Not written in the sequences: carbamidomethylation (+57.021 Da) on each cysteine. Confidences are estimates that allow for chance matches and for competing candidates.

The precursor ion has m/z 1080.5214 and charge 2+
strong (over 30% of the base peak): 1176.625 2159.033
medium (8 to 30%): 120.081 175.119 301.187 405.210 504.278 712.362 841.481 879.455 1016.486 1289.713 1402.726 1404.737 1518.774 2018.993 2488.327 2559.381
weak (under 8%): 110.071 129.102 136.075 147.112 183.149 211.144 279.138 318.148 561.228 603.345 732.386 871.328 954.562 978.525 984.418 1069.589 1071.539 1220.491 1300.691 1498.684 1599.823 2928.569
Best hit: LFSM(ox)M(ox)NDLPTVFEVVTER 0.99
Formula: C95H150N22O31S2; Mass error: +0.2 ppm; Share of listed intensity explained: 49%; Bond coverage: 11 of 17; Protein match: PHD finger protein ALFIN-LIKE (LOC104245277, A0A1U7YK16); Residues: 120-137; Precursor neutral mass: 2159.028 Da; Order not shown by the fragments: L1-M5, P9-T10, T16-E17
Peaks accounted for:
120.081 → F immonium
175.119 → y1+
183.149 → LP-CO internal
211.144 → LP internal
405.210 → y3+
504.278 → y4+
603.345 → y5+
732.386 → y6+
871.328 → b7+
879.455 → y7+
978.525 → y8+
984.418 → b8+
1176.625 → y10+
1289.713 → y11+
1404.737 → y12+
1518.774 → y13+

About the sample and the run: This one is from Nicotiana benthamiana. The study isolates plant Cajal bodies from Nicotiana benthamiana leaves by fluorescence-activated nuclei and particle sorting of coilin-GFP-labelled particles and profiles them by label-free proteomics against nuclear input and negative-control samples. TurboID proximity labelling with Cajal body proteins as baits, against free TurboID, complements the isolated proteome. The deposited runs are search-engine peak list partitions, each pooling spectra from all samples of one experiment. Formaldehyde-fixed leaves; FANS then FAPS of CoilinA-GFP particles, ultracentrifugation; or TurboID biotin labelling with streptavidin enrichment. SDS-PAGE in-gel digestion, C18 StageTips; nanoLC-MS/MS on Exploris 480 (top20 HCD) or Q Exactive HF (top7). Sample conditions: material: leaf nuclear fractions and isolated Cajal bodies; extract: fluorescence-activated sorted nuclei and particles, crosslink reversed; method: label-free, Orbitrap Exploris 480, top20 HCD; pooled peak list. Cleaved with trypsin. These are deconvoluted peaks, so an ion of higher charge, the precursor included, can appear at its 1+ m/z.